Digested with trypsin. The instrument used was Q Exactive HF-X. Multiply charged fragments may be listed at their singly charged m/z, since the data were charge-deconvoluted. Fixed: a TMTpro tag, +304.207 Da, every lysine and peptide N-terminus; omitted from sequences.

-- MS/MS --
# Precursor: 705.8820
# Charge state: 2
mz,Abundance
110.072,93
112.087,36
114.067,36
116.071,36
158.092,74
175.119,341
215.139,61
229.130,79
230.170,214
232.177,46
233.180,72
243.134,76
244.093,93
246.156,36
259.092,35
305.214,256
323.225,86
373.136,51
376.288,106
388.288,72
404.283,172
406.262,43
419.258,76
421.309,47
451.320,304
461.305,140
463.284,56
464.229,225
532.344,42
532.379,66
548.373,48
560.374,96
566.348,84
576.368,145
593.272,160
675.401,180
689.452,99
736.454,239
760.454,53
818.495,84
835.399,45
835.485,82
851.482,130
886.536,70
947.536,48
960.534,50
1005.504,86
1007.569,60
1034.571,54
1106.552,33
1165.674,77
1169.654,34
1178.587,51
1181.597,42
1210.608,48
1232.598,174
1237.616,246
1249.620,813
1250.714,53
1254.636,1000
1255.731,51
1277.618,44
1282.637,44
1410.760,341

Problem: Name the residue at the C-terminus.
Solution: Residue: arginine (R).

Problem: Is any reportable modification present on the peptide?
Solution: No, nothing to report.

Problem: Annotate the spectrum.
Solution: 175.12 = y1 +R; 246.16 = y2 +A; 464.23 = y4 +SM; 593.27 = y5 +E; 835.40 = y7 +LE; 1005.50 = y9 +GI; 406.26 = b1 +T; 463.28 = b2 +G; 576.37 = b3 +I; 689.45 = b4 +L; 818.50 = b5 +E; 947.54 = b6 +E; 1034.57 = b7 +S; 158.09 = y1-NH3; 229.13 = y2-NH3; 548.37 = a3; 1410.76 = prec; 112.09 = imm(R-NH3); 305.21 = tag ion

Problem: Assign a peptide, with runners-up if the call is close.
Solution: TGILEESMAR - 99%

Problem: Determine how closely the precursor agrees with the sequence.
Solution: From the calculated m/z, 705.8827, an error of -1.0 ppm follows.

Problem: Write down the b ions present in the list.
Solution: b1, b2, b3, b4, b5, b6 and b7.